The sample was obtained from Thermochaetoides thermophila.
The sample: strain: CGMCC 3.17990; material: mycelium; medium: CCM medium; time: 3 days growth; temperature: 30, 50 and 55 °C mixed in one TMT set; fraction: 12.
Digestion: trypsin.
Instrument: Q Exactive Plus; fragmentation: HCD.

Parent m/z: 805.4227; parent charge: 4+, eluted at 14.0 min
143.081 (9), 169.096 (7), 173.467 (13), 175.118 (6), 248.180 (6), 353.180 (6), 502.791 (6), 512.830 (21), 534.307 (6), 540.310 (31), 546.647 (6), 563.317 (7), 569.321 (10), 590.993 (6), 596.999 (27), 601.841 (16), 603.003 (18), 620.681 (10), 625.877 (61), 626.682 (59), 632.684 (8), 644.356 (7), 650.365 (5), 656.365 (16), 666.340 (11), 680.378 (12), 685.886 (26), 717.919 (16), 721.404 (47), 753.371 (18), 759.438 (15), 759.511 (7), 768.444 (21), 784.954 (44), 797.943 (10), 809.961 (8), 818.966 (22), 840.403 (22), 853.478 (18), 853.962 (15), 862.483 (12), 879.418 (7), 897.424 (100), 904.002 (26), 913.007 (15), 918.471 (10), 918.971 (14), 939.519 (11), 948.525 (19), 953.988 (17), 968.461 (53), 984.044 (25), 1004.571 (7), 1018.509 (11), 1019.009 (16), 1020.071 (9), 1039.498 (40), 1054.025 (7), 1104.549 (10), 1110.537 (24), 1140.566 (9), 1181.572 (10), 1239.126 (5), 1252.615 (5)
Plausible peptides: {"(+229.16)-TAK(+229.16)PPAPEPSTTSTAAAAAAAGSSTTTTSR": "very high"}
PTMs: a TMT 6/10/11-plex tag on the N-terminus and a TMT 6/10/11-plex tag on K3; Elemental formula: C129[13C]8H230N36[15N]2O50; Monoisotopic mass: 3217.6832 Da; Mass error: -6.7 ppm; Explained intensity: 55%; Bonds covered: 19 of 29; Organism: Chaetomium thermophilum; Order taken from the database: T1-K3, P4-A6, P7-E8, P9-S10, T25-S29
Assignments:
y1 175.12
y6 666.34
y7 753.37
y8 840.40
y9 897.42
y10 968.46
y11 1039.50
y12 1110.54
y13 1181.57
y14 1252.62
b3 759.51
b6++ 512.83
b8++ 625.88
b10++ 717.92
b11++ 768.44
b12++ 818.97
b13++ 862.48
b14++ 913.01
b15++ 948.53
b16++ 984.04
y9-H2O 879.42
b11-H2O++ 759.44
b12-H2O++ 809.96
b13-H2O++ 853.48
b13-NH3++ 853.96
b14-H2O++ 904.00
b15-H2O++ 939.52
AA internal 143.08
PA internal 169.10